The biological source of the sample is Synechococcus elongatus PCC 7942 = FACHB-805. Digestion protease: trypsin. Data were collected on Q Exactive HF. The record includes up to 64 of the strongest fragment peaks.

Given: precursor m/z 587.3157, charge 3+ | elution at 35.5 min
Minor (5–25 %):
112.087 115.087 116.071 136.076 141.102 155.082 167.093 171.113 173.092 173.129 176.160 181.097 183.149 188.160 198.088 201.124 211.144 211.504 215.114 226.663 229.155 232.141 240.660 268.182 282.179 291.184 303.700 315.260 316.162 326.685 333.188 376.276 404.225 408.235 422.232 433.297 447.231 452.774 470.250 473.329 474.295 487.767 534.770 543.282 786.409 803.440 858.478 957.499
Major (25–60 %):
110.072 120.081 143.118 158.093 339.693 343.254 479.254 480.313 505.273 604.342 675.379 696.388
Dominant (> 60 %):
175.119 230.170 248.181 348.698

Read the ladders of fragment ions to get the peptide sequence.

The uncharged mass of the precursor at m/z 587.3157 (3+) is 1758.925 Da.

y ions: C-terminus first, starting mass water plus a proton (19.018):
y1 175.119: +156.101 = R
y2 232.141: +57.022 = G
y3 333.188: +101.047 = T
y4 404.225: +71.037 = A
y5 505.273: +101.048 = T
y6 604.342: +99.069 = V
y7 675.379: +71.037 = A
y8 803.440: +128.061 = Q
Final y -> MH+: 956.49 = an unassigned stretch

b-ion series, N-terminus onward, starting at 1.007 (a proton):
b1 343.254: +342.247 = L/I with the terminal +229.16
b2 480.313: +137.059 = H
b4 696.388: +216.075 = a gap that may be D + T, or E + S (this step gives no order)
b6 957.499: +261.111 = a gap that may be F + N (this step gives no order)

Reading, N- to C-terminus: [TMT6plex]-LH(216.075 Da)(261.111 Da)QAVTATGR (unresolved stretches are given as masses). Each L may be isoleucine.

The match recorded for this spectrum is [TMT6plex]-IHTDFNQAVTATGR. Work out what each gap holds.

The gap of 216.075 is TD, calculated 216.075.
The gap of 261.111 is FN, calculated 261.111.
Its calculated mass is 1758.922 Da, and the precursor gives 1758.925.

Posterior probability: 99%
Interpreted peaks: intact tag 230.170; b4++ 348.698; y1+ 175.119; y5+ 505.273; imm H 110.072; y6+ 604.342; imm F 120.081; b1+ 343.254; b4+ 696.388; y7+ 675.379; b2+ 480.313; b6++ 479.254; internal-AV-CO 143.118; y1-NH3+ 158.093; b4-H2O++ 339.693; y4+ 404.225; b2++ 240.660; a1+ 315.260; b7-NH3++ 534.770; imm R-NH3 112.087; b5++ 422.232; y3-NH3+ 316.162; b6+ 957.499; y8+ 803.440; b3++ 291.184; internal-AV 171.113; b3-H2O++ 282.179; y2-NH3+ 215.114; y2+ 232.141; y3+ 333.188; internal-VT-CO 173.129; internal-TA 173.092; b6-H2O++ 470.250; y8-NH3+ 786.409; internal-TA-H2O 155.082; internal-VT 201.124; b7++ 543.282